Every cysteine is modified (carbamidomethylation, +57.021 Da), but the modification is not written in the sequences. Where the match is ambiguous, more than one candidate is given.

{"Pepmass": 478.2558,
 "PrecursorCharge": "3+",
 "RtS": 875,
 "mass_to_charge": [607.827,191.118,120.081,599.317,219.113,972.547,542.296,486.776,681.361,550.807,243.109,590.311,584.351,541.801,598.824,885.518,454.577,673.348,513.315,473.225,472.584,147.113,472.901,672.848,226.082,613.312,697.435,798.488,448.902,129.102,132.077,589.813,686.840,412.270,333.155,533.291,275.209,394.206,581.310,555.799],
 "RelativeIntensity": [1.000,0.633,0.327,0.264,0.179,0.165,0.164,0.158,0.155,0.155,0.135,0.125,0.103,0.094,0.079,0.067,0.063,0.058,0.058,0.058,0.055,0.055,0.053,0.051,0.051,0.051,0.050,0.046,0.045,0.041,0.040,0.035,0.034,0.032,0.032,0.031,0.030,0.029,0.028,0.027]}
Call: AFNQSSTLATHKK
Conf.: very strong
Formula: C62H101N19O20
Monoisotopic mass: 1431.7470 Da
Residues the ladder does not order: none
Peaks accounted for:
120.081: Imm-F
129.102: y1-H2O
147.113: y1
191.118: a2
219.113: b2
243.109: int(NQ)
275.209: y2
333.155: b3
412.270: y3
454.577: y12+++
472.584: parent-NH3+++
486.776: y9++
513.315: y4
541.801: y10-H2O++
542.296: y10-NH3++
550.807: y10++
584.351: y5
598.824: y11-H2O++
599.317: y11-NH3++
607.827: y11++
672.848: y12-NH3++
673.348: y12-NH3++ isotope
681.361: y12++
697.435: y6
798.488: y7
885.518: y8
972.547: y9

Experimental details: Experimental condition: run type: standard. Ions fragmented via HCD. Source: synthetic peptides.